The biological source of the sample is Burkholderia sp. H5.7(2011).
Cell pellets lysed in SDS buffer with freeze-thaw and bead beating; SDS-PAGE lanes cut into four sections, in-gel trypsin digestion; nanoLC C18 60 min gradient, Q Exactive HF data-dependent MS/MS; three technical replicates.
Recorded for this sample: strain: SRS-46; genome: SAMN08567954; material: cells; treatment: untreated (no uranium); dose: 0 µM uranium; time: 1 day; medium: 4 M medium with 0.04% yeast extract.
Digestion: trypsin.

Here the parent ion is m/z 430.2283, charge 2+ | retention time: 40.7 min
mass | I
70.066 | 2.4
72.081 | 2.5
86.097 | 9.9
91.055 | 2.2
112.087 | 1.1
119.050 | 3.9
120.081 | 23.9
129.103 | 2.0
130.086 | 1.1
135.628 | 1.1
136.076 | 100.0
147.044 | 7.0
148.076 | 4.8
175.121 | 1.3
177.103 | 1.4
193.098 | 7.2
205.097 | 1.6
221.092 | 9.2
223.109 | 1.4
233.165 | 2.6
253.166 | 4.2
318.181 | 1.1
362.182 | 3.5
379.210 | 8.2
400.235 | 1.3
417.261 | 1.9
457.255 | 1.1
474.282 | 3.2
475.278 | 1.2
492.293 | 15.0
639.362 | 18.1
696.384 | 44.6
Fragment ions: 223.109 = y2 +FG, 379.210 = y3 +R, 492.293 = y4 +I, 639.362 = y5 +F, 696.384 = y6 +G, 221.092 = b2 +YG, 205.097 = y2-H2O, 362.182 = y3-NH3, 474.282 = y4-H2O, 193.098 = a2, 318.181 = int. GFI, 417.261 = int. FIR, 86.097 = immonium L/I, 112.087 = immonium R-NH3, 120.081 = immonium F, 136.076 = immonium Y
Proposed peptide: YGFIRFG - high
Modified residues: none
Cleavages seen: 5 of 6
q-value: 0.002
Termini: one end was not made by the enzyme